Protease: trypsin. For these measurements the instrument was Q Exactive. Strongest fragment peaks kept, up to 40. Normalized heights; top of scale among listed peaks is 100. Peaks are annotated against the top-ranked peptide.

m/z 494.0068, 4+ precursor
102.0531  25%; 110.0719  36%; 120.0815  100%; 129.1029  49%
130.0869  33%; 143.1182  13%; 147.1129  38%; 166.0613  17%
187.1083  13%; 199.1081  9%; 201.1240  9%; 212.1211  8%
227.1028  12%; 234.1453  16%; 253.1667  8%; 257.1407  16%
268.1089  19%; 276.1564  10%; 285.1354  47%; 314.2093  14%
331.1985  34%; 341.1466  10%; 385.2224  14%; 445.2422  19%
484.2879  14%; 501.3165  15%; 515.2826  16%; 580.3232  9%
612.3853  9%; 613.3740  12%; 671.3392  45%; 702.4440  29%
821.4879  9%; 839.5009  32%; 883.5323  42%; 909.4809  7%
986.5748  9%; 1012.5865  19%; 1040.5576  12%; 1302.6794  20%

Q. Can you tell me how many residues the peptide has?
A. Residue count: 17.

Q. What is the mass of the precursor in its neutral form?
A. It is 1971.998 Da, since (m/z − 1.00728) × 4 gives that value.

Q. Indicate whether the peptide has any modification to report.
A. None.

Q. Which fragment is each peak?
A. 147.11 (y1+ +K) | 234.15 (y2+ +S) | 331.20 (y3+ +P) | 445.24 (y4+ +N) | 671.34 (y6+ +PE) | 385.22 (b3+ +IRD) | 484.29 (b4+ +V) | 612.39 (b5+ +K) | 1302.68 (b11+) | 129.10 (y1-H2O+) | 130.09 (y1-NH3+) | 253.17 (b2-NH3+) | 199.11 (internal-PE-CO) | 227.10 (internal-PE) | 341.15 (internal-PEN) | 120.08 (imm. F)

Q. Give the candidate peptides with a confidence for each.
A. IRDVKEGIEFDPENPSK 0.99

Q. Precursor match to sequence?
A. The error is +4.0 ppm relative to the theoretical m/z of 494.0048.